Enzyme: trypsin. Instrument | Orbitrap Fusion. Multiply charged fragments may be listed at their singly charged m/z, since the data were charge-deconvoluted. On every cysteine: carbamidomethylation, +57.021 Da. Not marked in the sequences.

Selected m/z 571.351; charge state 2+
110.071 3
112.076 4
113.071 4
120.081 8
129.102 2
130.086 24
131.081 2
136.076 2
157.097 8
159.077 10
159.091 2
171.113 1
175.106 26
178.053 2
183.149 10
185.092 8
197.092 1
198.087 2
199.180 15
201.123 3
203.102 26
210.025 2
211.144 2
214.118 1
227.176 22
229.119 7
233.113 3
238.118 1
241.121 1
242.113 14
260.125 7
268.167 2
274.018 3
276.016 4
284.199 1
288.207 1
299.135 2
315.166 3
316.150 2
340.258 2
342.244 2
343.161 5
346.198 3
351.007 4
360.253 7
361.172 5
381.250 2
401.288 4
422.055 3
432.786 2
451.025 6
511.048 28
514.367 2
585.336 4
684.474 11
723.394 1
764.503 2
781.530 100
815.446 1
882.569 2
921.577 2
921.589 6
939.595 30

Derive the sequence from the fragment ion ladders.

Precursor: m/z 571.351; charge: 2+; neutral mass: 1140.687 Da.

Starting from water plus a proton (19.018), the y series reads from the C-terminus:
y2 288.207: +269.189 = a mass that would fit L/I + R
y3 401.288: +113.081 = L/I
y4 514.367: +113.079 = L/I
y6 684.474: +170.107 = a mass that would fit A + V, or G + L/I
y7 781.530: +97.056 = P
y8 882.569: +101.039 = T
y9 939.595: +57.026 = G
Taking the last y ion from MH+ leaves 202.10 = tentatively T + T

From a start of one proton (1.007), the b ions read from the N-terminal end:
b2 203.102: +202.095 = a mass that would fit A + M, or T + T
b3 260.125: +57.023 = G
b4 361.172: +101.047 = T

Sequence with mass gaps: [gap 202.095]GTP[gap 170.107]LL[gap 269.189]. Read L as L or I.

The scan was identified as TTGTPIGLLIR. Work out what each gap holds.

- TT: calculated 202.095, observed 202.095
- IG: calculated 170.106, observed 170.107
- IR: calculated 269.185, observed 269.189
Its calculated mass is 1140.687 Da, and the precursor gives 1140.687.

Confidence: 99%
Marked peaks: y2 +IR at 288.207; y3 +L at 401.288; y4 +L at 514.367; y6 +IG at 684.474; y7 +P at 781.530; y8 +T at 882.569; y9 +G at 939.595; b2 +TT at 203.102; b3 +G at 260.125; b4 +T at 361.172; y7-NH3 at 764.503; y8-H2O(2+) at 432.786; y9-H2O at 921.589; b2-H2O at 185.092; b3-H2O at 242.113; b4-H2O at 343.161; b8-H2O at 723.394; a2 at 175.106; int. TG-CO at 131.081; int. TG at 159.077; int. IG at 171.113; int. PI-CO at 183.149; int. LL-CO at 199.180; int. PI at 211.144; int. LL at 227.176; int. PIG at 268.167; int. IGL at 284.199; int. LLI at 340.258; int. PIGL at 381.250